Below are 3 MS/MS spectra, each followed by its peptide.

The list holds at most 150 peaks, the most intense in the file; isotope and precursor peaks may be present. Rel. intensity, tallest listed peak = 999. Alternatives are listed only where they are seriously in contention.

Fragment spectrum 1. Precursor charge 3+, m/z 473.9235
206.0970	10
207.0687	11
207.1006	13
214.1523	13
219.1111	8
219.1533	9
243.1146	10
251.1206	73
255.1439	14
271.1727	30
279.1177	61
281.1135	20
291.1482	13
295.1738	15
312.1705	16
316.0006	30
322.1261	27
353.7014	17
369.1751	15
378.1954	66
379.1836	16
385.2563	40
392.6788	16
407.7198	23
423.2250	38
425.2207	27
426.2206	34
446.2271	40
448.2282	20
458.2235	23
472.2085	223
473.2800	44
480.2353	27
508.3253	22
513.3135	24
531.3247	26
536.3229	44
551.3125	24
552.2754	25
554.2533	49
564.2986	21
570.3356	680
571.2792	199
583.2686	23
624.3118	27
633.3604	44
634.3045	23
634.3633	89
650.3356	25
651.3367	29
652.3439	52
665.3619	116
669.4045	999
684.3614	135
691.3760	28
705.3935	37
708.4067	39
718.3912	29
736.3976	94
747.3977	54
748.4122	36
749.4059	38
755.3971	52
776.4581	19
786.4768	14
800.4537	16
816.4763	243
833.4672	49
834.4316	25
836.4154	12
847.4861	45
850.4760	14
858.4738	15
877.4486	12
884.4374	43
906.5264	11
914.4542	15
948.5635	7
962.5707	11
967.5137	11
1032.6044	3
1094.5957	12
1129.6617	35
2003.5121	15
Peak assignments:
472.2085 → y3
571.2792 → y4
684.3614 → y5
755.3971 → y6
884.4374 → y7
536.3229 → b5
665.3619 → b6
736.3976 → b7
554.2533 → y4-NH3
718.3912 → b7-H2O
508.3253 → a5
708.4067 → a7
Match: LHVSVEALVC[Carbamidomethyl]HR (prob. 0.90)
Elemental formula: C61H102N20O17S; Precursor mass error: +2.4 ppm; Residues whose order the peaks leave open: L1-V5, C10-R12

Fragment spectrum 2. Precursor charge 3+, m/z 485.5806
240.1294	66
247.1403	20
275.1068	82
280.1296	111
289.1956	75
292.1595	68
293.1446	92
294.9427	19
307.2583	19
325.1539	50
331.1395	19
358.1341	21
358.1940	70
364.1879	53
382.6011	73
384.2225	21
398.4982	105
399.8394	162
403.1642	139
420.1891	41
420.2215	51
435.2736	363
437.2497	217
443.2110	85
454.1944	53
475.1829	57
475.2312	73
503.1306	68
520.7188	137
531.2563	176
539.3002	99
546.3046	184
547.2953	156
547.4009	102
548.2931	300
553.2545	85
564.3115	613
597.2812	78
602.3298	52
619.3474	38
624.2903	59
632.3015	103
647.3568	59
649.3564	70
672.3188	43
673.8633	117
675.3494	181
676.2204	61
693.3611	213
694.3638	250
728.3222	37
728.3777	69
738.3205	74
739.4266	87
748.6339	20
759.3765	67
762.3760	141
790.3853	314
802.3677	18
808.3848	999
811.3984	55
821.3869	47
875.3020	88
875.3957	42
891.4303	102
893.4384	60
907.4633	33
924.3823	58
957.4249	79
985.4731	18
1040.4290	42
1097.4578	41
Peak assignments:
435.2736 → y3
564.3115 → y4
693.3611 → y5
808.3848 → y6
907.4633 → y7
420.2215 → b3
548.2931 → b4
647.3568 → b5
762.3760 → b6
891.4303 → b7
546.3046 → y4-H2O
547.2953 → y4-NH3
675.3494 → y5-H2O
790.3853 → y6-H2O
531.2563 → b4-NH3
632.3015 → b10-NH3 2+
420.1891 → internal YQQ
Match: KYQQVDEEFLR (prob. 0.99)
Elemental formula: C65H99N17O21; Precursor mass error: -0.1 ppm; Residues whose order the peaks leave open: K1-Q3, F9-R11

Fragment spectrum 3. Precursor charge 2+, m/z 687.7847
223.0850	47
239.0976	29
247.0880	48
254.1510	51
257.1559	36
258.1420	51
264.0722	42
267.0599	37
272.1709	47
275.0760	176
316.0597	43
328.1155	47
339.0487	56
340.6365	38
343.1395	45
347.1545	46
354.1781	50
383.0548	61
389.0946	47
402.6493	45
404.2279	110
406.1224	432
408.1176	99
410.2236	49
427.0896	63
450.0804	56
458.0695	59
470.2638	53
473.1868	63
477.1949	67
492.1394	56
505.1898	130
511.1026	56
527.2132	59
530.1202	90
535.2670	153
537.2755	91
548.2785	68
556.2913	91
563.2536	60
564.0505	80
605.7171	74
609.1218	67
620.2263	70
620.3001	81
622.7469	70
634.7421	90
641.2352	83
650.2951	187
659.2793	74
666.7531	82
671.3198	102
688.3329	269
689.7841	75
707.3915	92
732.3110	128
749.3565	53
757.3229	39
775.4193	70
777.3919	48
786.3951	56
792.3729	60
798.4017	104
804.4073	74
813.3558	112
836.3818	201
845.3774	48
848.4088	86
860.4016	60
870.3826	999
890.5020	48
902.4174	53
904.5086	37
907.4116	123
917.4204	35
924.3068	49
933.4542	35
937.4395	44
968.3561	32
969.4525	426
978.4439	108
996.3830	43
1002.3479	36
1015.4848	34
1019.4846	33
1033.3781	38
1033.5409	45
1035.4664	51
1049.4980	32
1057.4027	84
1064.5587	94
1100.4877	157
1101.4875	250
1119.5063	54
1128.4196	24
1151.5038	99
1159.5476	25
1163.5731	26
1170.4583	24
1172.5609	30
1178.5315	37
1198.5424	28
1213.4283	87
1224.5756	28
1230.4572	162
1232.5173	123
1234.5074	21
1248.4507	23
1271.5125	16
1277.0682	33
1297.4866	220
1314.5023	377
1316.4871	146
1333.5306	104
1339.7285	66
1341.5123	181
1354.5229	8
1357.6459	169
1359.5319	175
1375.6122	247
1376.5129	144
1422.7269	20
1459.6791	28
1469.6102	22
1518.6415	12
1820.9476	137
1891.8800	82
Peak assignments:
404.2279 → y4
535.2670 → y5
650.2951 → y6
813.3558 → y7
870.3826 → y8
969.4525 → y9
1100.4877 → y10
275.0760 → b2
406.1224 → b3
505.1898 → b4
389.0946 → b3-NH3
247.0880 → a2
477.1949 → a4
Match: NC[Carbamidomethyl]MVGYDMGATR (prob. 0.99)
Elemental formula: C54H87N17O19S3; Precursor mass error: +1.6 ppm; Residues whose order the peaks leave open: N1-C2, G9-R12

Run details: The sample was taken from Homo sapiens. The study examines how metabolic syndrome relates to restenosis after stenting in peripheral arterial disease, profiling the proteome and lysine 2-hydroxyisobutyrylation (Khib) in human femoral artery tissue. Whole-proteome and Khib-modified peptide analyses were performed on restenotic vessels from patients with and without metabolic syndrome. The digestion used trypsin. Recorded on timsTOF Pro. Fragment peaks have been charge-reduced to 1+ wherever their charge could be determined.